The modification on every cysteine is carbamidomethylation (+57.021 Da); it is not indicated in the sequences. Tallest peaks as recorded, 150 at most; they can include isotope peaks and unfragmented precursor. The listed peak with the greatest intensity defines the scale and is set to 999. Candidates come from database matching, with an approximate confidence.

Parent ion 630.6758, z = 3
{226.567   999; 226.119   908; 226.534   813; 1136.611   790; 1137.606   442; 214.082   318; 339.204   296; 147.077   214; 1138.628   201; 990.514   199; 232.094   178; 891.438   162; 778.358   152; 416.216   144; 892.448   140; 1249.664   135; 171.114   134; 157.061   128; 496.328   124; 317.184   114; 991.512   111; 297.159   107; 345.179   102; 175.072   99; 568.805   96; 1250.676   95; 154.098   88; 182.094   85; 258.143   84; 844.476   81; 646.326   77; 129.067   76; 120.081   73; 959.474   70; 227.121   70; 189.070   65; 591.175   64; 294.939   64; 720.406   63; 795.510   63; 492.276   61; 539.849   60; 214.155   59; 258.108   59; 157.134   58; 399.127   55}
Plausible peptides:
1. SSGLAPQIPEDLWHLVK [high, 90%]
Mass error: +0.5 ppm | Intensity explained: 39% | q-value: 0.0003 | Residues whose order the peaks leave open: P6-I8, P9-W13, H14-K17
Fragment annotation: 496.328 y4, 1136.611 y9, 568.805 y9(2+), 175.072 b2, 232.094 b3, 345.179 b4, 416.216 b5, 157.061 b2-H2O, 214.082 b3-H2O, 147.077 a2, 317.184 a4, 297.159 int APQ, 339.204 int PQI, 778.358 int PEDLWH, 1137.606 y9 isotope

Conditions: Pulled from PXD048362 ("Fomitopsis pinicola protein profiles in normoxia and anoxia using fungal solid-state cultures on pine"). The sample analysed here came from Fomitopsis pinicola. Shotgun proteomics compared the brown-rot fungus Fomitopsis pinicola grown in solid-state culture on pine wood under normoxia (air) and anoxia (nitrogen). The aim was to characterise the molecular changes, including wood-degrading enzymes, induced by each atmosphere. Protease used: trypsin. These spectra were measured on Orbitrap Exploris 480.